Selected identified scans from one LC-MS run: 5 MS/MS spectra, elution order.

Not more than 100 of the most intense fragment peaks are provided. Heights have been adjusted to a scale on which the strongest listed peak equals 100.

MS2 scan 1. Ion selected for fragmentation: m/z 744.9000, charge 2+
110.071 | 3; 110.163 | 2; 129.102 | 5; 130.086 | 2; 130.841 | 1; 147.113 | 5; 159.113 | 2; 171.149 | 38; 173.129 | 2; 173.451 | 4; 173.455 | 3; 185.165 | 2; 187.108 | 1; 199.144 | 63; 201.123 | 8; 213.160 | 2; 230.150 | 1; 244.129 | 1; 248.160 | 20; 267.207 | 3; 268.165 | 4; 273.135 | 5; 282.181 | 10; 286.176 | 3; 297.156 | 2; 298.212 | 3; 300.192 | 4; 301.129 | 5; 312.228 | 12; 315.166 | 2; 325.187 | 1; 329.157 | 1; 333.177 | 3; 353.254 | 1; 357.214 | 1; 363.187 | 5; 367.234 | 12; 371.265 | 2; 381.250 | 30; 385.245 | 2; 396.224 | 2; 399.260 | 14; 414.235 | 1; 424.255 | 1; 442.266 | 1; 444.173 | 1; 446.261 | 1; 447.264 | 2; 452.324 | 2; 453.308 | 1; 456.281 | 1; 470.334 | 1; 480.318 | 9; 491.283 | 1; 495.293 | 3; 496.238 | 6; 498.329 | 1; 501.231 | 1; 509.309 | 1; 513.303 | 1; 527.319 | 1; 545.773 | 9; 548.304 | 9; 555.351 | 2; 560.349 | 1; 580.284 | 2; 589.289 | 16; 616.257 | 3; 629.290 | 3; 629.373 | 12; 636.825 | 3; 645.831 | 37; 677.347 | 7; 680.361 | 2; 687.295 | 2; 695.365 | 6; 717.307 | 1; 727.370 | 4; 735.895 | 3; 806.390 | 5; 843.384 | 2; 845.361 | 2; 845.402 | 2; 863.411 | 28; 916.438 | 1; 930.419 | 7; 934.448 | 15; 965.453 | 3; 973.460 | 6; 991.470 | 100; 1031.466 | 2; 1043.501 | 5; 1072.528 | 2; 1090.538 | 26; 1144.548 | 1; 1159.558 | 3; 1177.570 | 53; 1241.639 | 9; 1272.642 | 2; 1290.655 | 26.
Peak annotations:
147.113 y1
248.160 y2
363.187 y3
491.283 y4
548.304 y5
677.347 y6
806.390 y7
863.411 y8
934.448 y9
991.470 y10
496.238 y10++
1090.538 y11
545.773 y11++
1177.570 y12
589.289 y12++
1290.655 y13
645.831 y13++
695.365 y14++
199.144 b2
312.228 b3
399.260 b4
498.329 b5
555.351 b6
1241.639 b13
129.102 y1-H2O
130.086 y1-NH3
230.150 y2-H2O
845.402 y8-H2O
916.438 y9-H2O
973.460 y10-H2O
1072.528 y11-H2O
1159.558 y12-H2O
580.284 y12-H2O++
1272.642 y13-H2O
636.825 y13-H2O++
381.250 b4-H2O
480.318 b5-H2O
171.149 a2
371.265 a4
470.334 a5
735.895 prec-H2O++
159.113 int. SV-CO
173.129 int. IS-CO
185.165 int. VI-CO
187.108 int. SV
201.123 int. IS
213.160 int. VI
244.129 int. KD
282.181 int. VIS-H2O
297.156 int. EGK-H2O
300.192 int. VIS
315.166 int. EGK
357.214 int. ISVG
Proposed peptides: {"VVISVGAGEEGKDTK": "99%"}
Intensity explained: 83%
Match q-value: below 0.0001

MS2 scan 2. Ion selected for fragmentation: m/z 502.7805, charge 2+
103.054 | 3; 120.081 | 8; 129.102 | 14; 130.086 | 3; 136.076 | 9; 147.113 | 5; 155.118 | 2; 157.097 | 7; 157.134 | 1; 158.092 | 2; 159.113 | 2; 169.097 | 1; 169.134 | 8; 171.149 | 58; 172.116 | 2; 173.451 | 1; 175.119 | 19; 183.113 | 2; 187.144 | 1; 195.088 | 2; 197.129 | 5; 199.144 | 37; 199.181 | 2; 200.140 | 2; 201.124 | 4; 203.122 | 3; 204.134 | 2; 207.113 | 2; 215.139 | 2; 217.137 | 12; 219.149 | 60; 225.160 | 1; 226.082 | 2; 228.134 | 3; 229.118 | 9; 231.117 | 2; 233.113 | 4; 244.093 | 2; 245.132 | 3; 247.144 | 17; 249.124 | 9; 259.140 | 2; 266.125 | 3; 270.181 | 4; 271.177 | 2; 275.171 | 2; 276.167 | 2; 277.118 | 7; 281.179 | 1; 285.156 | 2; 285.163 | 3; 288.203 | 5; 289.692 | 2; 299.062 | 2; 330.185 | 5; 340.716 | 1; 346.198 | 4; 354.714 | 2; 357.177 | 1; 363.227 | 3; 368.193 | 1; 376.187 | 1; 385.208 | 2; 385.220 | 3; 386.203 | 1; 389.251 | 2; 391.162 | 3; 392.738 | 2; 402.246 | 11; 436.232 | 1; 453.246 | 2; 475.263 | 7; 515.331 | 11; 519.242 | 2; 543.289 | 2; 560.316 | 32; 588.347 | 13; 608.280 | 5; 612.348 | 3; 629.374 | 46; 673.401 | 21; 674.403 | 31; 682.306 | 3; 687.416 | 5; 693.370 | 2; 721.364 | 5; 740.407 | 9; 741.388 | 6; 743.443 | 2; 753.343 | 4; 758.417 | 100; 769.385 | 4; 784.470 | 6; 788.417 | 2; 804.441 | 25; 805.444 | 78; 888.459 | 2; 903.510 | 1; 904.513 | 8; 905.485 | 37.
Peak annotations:
175.119 y1
288.203 y2
402.246 y3
515.331 y4
629.374 y5
758.417 y6
905.485 y7
453.246 y7++
247.144 b2
376.187 b3
158.092 y1-NH3
271.177 y2-NH3
385.220 y3-NH3
612.348 y5-NH3
740.407 y6-H2O
741.388 y6-NH3
888.459 y7-NH3
219.149 a2
357.177 int. ENL
391.162 int. FEN
120.081 immonium F
Proposed peptides: {"VFENLNLR": "99%"}
Intensity explained: 39%
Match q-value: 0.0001
Likely also present: VVMLGNLTR (2+, m/z 501.79): b2 199.144, y2 276.167, b3 330.185, y3 389.251, y5 560.316, y6 673.401, y7 804.441, y8 903.510

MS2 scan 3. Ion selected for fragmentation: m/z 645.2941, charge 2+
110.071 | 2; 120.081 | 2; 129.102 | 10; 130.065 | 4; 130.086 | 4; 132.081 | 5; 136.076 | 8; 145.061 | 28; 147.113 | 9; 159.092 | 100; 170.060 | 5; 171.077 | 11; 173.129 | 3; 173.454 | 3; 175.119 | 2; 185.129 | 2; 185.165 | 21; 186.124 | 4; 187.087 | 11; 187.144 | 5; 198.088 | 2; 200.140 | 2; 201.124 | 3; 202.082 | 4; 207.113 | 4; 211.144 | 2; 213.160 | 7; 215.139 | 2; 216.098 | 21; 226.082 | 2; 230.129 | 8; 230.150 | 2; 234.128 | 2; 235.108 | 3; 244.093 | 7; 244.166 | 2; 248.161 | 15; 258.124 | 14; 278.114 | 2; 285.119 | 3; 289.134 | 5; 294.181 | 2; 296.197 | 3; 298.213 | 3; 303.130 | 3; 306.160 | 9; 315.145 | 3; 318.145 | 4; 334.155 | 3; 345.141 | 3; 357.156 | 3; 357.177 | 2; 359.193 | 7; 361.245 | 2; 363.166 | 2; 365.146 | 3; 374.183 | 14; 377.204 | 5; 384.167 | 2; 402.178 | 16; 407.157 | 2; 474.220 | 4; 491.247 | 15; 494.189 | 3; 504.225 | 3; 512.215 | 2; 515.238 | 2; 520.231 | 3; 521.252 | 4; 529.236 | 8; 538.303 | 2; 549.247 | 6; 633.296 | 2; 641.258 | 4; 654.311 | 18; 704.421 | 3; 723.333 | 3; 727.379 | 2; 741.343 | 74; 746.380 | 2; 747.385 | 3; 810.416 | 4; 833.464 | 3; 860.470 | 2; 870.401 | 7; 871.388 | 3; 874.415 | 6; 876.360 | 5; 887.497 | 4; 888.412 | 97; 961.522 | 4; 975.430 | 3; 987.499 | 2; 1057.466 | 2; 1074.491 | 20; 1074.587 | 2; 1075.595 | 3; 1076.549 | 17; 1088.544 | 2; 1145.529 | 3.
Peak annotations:
147.113 y1
248.161 y2
377.204 y3
491.247 y4
654.311 y5
741.343 y6
888.412 y7
1074.491 y8
1145.529 y9
145.061 b2
216.098 b3
402.178 b4
549.247 b5
129.102 y1-H2O
130.086 y1-NH3
230.150 y2-H2O
359.193 y3-H2O
474.220 y4-NH3
723.333 y6-H2O
870.401 y7-H2O
871.388 y7-NH3
1057.466 y8-NH3
529.236 y8-NH3++
198.088 b3-H2O
384.167 b4-H2O
374.183 a4
521.252 a5
207.113 int. FS-CO
226.082 int. NE-H2O
230.129 int. AW-CO
235.108 int. FS
244.093 int. NE
258.124 int. AW
278.114 int. YN
306.160 int. WF-CO
315.145 int. GAW
334.155 int. WF
345.141 int. NET
365.146 int. SYN
407.157 int. YNE
494.189 int. SYNE
512.215 int. FSYN
120.081 immonium F
136.076 immonium Y
159.092 immonium W
Proposed peptides: {"SGAWFSYNETK": "99%"}
Intensity explained: 73%
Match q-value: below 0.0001

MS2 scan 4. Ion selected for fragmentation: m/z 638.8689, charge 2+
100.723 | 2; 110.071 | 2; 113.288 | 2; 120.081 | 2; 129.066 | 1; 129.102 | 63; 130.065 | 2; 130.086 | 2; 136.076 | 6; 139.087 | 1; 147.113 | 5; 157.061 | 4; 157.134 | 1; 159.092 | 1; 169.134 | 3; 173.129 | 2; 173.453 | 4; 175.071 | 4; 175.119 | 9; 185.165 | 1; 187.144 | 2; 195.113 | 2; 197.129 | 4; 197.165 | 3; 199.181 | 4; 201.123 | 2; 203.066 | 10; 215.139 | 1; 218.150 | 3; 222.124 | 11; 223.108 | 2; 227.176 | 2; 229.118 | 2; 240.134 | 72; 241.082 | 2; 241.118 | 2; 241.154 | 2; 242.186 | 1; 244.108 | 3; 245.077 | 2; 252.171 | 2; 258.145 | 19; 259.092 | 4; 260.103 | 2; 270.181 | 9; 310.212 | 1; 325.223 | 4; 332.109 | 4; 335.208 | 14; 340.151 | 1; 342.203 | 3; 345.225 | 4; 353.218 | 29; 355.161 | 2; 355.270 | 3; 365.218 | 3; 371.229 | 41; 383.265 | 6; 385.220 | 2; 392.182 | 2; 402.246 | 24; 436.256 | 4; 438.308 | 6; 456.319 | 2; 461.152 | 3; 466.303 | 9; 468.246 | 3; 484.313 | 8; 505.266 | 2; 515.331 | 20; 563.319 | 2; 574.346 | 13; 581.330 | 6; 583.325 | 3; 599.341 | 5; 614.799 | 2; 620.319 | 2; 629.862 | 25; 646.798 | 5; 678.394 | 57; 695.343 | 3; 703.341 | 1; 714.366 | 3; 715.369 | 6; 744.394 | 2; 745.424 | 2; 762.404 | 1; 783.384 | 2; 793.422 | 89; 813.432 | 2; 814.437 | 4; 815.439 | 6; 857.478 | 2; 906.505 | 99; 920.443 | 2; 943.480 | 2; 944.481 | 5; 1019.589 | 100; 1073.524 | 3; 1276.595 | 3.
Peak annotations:
175.119 y1
345.225 y3
402.246 y4
515.331 y5
678.394 y6
793.422 y7
906.505 y8
1019.589 y9
574.346 y10++
258.145 b2
371.229 b3
484.313 b4
599.341 b5
762.404 b6
385.220 y4-NH3
240.134 b2-H2O
241.118 b2-NH3
353.218 b3-H2O
466.303 b4-H2O
581.330 b5-H2O
744.394 b6-H2O
857.478 b7-H2O
456.319 a4
629.862 prec-H2O++
199.181 int. LL-CO
201.123 int. LD-CO
227.176 int. LL
229.118 int. LD
242.186 int. KL
342.203 int. LLD
355.270 int. KLL
392.182 int. LDY
505.266 int. LLDY
136.076 immonium Y
Proposed peptides: {"EKLLDYLGGIR": "99%"}
Intensity explained: 71%
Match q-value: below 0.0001
Likely also present: SDEEVMFAFAK (2+, m/z 637.29): y1 147.113, b2 203.066, y2 218.150, b3 332.109, y3 365.218, y4 436.256, b4 461.152, y5 583.325, y6 714.366, y7 813.432

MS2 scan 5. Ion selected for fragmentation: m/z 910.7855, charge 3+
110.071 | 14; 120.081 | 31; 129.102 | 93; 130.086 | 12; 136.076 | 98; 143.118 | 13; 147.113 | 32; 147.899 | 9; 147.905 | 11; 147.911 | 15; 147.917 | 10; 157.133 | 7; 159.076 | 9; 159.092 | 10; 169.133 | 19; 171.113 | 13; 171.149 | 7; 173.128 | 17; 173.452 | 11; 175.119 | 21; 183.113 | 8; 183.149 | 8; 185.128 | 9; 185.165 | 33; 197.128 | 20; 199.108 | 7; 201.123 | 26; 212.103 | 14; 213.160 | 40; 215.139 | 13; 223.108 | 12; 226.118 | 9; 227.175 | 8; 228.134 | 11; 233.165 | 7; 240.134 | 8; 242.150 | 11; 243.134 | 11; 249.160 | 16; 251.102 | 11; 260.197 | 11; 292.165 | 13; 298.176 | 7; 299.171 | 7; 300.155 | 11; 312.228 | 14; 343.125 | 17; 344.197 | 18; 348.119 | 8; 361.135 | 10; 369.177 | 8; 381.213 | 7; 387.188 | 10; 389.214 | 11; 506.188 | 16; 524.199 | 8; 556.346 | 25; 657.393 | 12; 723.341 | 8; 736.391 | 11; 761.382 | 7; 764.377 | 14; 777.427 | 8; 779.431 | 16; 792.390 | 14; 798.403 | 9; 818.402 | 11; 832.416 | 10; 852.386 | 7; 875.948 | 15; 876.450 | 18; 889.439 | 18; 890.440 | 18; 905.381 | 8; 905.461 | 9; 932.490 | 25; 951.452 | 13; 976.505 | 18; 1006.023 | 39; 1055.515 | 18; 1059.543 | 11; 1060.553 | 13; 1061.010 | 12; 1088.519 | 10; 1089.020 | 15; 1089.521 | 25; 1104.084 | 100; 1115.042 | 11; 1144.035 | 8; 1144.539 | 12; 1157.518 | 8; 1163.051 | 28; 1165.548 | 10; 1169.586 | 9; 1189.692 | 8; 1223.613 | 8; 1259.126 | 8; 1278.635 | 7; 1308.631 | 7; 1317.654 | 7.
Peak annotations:
147.113 y1
260.197 y2
556.346 y5
657.393 y6
1189.692 y11
875.948 y16++
932.490 y17++
1006.023 y18++
1104.084 y20++
251.102 b2
524.199 b5
129.102 y1-H2O
130.086 y1-NH3
348.119 b3-H2O
506.188 b5-H2O
1163.051 b22-H2O++
223.108 a2
298.176 int. TPV
344.197 int. PVF
361.135 int. SDGT
120.081 immonium F
136.076 immonium Y
876.450 y16++ isotope
Proposed peptides: {"YSDGTPVFIDTDETSGFKITPAQLK": "90%"}
Intensity explained: 40%
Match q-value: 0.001

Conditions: The study covers Sulfurospirillum multivorans and Sulfurospirillum cavolei NBRC 109482. Experimental condition: material: cells; extract: crude extract, short SDS gel cleanup. Cleaved with trypsin. The spectra come from Orbitrap Fusion, and fragmentation was by HCD.